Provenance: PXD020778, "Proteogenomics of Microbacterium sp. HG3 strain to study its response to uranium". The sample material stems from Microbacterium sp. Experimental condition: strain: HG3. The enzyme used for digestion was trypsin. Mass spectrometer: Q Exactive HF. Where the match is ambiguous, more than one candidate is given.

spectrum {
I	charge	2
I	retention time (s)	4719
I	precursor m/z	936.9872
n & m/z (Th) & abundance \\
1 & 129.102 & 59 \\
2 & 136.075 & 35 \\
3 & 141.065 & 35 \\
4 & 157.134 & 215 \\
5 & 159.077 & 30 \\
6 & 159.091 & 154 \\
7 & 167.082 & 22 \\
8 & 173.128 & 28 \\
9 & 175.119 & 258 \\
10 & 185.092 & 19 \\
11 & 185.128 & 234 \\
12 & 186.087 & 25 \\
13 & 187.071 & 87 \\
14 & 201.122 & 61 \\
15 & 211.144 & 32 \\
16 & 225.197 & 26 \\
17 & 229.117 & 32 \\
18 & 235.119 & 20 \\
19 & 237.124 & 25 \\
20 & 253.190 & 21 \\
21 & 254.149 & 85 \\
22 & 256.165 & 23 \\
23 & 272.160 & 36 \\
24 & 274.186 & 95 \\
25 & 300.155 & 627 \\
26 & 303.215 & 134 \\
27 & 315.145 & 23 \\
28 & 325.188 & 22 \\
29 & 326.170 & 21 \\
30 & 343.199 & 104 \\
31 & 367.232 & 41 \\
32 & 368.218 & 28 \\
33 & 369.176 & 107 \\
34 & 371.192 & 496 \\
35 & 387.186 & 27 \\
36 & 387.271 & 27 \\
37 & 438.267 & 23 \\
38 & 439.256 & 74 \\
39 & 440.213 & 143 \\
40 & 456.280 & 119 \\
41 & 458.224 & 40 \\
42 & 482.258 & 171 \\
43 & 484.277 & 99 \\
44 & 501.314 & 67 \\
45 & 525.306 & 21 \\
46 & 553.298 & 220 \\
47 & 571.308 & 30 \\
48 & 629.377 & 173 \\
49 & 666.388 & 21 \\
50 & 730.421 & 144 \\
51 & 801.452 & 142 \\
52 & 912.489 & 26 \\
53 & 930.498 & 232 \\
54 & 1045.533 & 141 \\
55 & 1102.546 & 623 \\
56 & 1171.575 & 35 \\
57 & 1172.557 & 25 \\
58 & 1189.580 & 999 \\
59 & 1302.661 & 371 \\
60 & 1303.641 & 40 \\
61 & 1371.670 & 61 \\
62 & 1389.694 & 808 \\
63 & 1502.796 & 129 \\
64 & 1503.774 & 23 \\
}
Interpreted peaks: 141.065 -> int(TG-H2O), 157.134 -> a2, 159.077 -> int(TG), 173.128 -> int(LS-CO), 175.119 -> y1, 185.128 -> b2, 186.087 -> int(AN), 187.071 -> int(DA), 201.122 -> int(LS), 229.117 -> int(LD), 272.160 -> a3, 274.186 -> y2, 300.155 -> b3, 343.199 -> a4, 371.192 -> b4, 387.186 -> int(DALS), 387.271 -> y3, 456.280 -> a5, 484.277 -> b5, 501.314 -> y4, 553.298 -> b6-H2O, 571.308 -> b6, 629.377 -> y6, 730.421 -> y7, 801.452 -> y8, 912.489 -> y9-H2O, 930.498 -> y9, 1045.533 -> y10, 1102.546 -> y11, 1171.575 -> y12-H2O, 1172.557 -> y12-NH3, 1189.580 -> y12, 1302.661 -> y13, 1389.694 -> y14
Possible sequences: {"ALDALSLSGDEATGANIVR": 0.99}
Modifications: none | Error: +0.5 ppm | Share of listed intensity explained: 80% | Cleavages seen: 16 of 18 | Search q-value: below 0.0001 | Measured neutral mass: 1871.960 Da